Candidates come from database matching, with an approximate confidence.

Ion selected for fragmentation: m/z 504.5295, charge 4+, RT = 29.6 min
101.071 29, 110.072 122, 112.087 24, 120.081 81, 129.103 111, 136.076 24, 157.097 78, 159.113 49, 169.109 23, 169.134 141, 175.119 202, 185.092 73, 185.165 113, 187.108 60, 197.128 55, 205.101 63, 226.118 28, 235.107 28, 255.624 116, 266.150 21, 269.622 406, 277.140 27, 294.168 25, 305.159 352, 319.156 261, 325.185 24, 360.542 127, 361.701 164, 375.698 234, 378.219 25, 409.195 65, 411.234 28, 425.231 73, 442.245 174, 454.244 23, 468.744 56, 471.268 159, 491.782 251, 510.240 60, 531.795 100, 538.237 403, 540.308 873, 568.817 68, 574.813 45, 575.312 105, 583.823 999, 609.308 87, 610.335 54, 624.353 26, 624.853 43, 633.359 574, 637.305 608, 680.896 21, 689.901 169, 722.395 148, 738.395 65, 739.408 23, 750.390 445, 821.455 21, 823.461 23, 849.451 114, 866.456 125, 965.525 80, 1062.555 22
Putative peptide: HRDEVLVSPVQQRPQAR, secure, 99%
Elemental formula: C85H143N31O26; Monoisotopic mass: 2014.0821 Da; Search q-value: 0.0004; Organism: Drosophila melanogaster; Observed mass: 2014.089 Da; Stretches of unproven order: H1-R2, Q12-R13, P14-A16
Peak annotations:
mz,ion
101.071,imm. Q
110.072,imm. H
112.087,imm. R-NH3
157.097,SP-CO internal
159.113,VS-CO internal
169.134,PV-CO internal
175.119,y1
185.092,SP internal
187.108,VS internal
197.128,PV internal
205.101,b3^2
226.118,PQ internal
269.622,b4^2
277.140,b2-NH3
294.168,b2
319.156,b5^2
325.185,PVQ internal
360.542,y9^3
375.698,b6^2
378.219,y6^2
409.195,b3
425.231,b7^2
442.245,y7^2
454.244,y4-NH3
468.744,b8^2
471.268,y4
491.782,y8^2
510.240,a4
531.795,y9-NH3^2
538.237,b4
540.308,y9^2
574.813,y10-H2O^2
575.312,y10-NH3^2
583.823,y10^2
609.308,a5
624.353,y11-H2O^2
633.359,y11^2
637.305,b5
680.896,y12-H2O^2
689.901,y12^2
722.395,a6
738.395,y6-NH3
750.390,b6
849.451,b7
866.456,y7-NH3
965.525,y8-NH3

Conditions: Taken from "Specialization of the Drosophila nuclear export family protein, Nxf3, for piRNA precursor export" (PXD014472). The sample was sourced from Drosophila melanogaster. Sample conditions: strain: w1118; material: ovary; genotype: wild type (control); time: 3-5 days old; treatment: Nxf3 immunoprecipitation; extract: anti-Nxf3 immunoprecipitate, on-bead trypsin digest. Peptides were produced with trypsin as the protease. The measurements used Q Exactive HF as the mass spectrometer and HCD for fragmentation.